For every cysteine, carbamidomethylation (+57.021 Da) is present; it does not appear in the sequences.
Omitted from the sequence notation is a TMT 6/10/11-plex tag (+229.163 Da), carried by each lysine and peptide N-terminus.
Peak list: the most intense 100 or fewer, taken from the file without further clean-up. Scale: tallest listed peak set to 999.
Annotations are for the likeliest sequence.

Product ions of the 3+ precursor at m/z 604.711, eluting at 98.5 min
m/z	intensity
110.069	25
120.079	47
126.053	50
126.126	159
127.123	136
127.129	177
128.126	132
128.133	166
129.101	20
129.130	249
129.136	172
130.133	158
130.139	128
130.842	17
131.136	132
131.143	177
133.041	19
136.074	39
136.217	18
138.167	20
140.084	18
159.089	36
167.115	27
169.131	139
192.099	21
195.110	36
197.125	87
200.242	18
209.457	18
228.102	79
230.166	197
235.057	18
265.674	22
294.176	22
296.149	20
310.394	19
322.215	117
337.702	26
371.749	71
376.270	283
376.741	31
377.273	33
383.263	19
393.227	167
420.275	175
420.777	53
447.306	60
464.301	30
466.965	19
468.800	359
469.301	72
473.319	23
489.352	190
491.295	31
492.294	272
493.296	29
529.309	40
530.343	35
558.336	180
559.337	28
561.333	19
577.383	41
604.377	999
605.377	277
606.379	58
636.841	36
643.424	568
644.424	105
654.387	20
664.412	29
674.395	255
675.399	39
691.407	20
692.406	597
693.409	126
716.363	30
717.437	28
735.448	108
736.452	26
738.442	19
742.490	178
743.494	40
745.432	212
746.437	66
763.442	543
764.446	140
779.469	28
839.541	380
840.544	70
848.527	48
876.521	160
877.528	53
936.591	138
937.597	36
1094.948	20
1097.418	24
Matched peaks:
  376.270 y1 +K
  447.306 y2 +A
  530.343 y3 +T(-h2o)
  265.674 y3 2+
  643.424 y4 +L
  322.215 y4 2+
  742.490 y5 +V
  371.749 y5 2+
  839.541 y6 +P
  420.275 y6 2+
  936.591 y7 +P
  468.800 y7 2+
  393.227 b1 +Y
  492.294 b2 +V
  692.406 b4 +IS
  763.442 b5 +A
  876.521 b6 +I
  674.395 b4-H2O
  745.432 b5-H2O
  464.301 a2
  577.383 a3
  664.412 a4
  735.448 a5
  848.527 a6
  167.115 int PP-CO
  169.131 int PV-CO
  195.110 int PP
  197.125 int PV
  294.176 int PPV
  561.333 int PPVLT(-h2o)A
  136.074 immonium Y
  230.166 intact tag
  126.126 tag reporter
  127.123 tag reporter
  127.129 tag reporter
  128.126 tag reporter
  128.133 tag reporter
  129.130 tag reporter
  129.136 tag reporter
  130.133 tag reporter
  130.139 tag reporter
  131.136 tag reporter
  131.143 tag reporter
  377.273 y1 isotope
  420.777 y6 2+ isotope
  469.301 y7 2+ isotope
  493.296 b2 isotope
  644.424 y4 isotope
  675.399 b4-H2O isotope
  693.409 b4 isotope
  736.452 a5 isotope
  743.494 y5 isotope
  746.437 b5-H2O isotope
  764.446 b5 isotope
  840.544 y6 isotope
  877.528 b6 isotope
  937.597 y7 isotope
Best hit: YVISAIPPVLT(-h2o)AK (prob. 90%)
Mods: dehydration on T11; Formula: C82[13C]8H148N16[15N]2O20; Calculated mass: 1811.1326 Da; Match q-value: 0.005; Protein match: Amine oxidase [flavin-containing] A (Maoa, Q64133); Residues: 268-280; Neutral mass: 1811.111 Da

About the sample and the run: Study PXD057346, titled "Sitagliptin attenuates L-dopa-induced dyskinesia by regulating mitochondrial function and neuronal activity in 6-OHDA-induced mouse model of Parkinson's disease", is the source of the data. The material is from Mus musculus. Sample conditions: run type: fraction series; material: striatum; mixed conditions: vehicle + L-dopa and sitagliptin + L-dopa; fraction: fraction 11. enzyme=trypsin. The instrument in this experiment was Orbitrap Exploris 240; ions were fragmented by HCD.